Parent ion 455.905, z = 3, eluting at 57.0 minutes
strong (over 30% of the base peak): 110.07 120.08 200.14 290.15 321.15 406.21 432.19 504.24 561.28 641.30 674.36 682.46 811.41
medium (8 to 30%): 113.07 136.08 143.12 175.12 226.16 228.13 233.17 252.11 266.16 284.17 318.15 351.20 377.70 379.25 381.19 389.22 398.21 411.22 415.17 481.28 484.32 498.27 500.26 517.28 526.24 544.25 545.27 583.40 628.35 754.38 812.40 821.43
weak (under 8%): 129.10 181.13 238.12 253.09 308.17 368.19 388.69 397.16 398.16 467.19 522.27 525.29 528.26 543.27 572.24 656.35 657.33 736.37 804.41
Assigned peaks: y2 +HK at 284.17 | y3 +N at 398.21 | y4 +Y at 561.28 | y5 +I at 674.36 | y6 +F at 821.43 | y6²⁺ at 411.22 | b2 +(cam)-M(ox)I at 318.15 | b4 +GG at 432.19 | b5 +L at 545.27 | y1-H2O at 129.10 | y2-H2O at 266.16 | y3-NH3 at 381.19 | y4-H2O at 543.27 | y4-NH3 at 544.25 | y5-NH3 at 657.33 | y6-NH3 at 804.41 | b4-CH4SO at 368.19 | b5-CH4SO at 481.28 | b6-CH4SO at 628.35 | a2 at 290.15 | a5 at 517.28 | internal-IGG at 228.13 | internal-YNH at 415.17 | internal-IYNH at 528.26 | Imm-H at 110.07 | Imm-F at 120.08 | Imm-Y at 136.08
Ranked matches:
- (cam)-M(ox)IGGLFIYNHK (moderate, 75%)
Observed mass: 1364.693 Da

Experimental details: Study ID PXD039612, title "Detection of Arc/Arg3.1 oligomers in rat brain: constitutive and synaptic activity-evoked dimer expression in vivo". This sample is of Rattus norvegicus origin. DSG-crosslinked tissue lysates immunoprecipitated (anti-Arc antibody or nanobody), SDS-PAGE, Coomassie-stained bands excised, in-gel trypsin digest; nanoLC C18 with Exploris 480, FAIMS (CV -45/-65 V), DDA. The digesting enzyme was trypsin. Instrument: Orbitrap Exploris 480; fragmentation: HCD.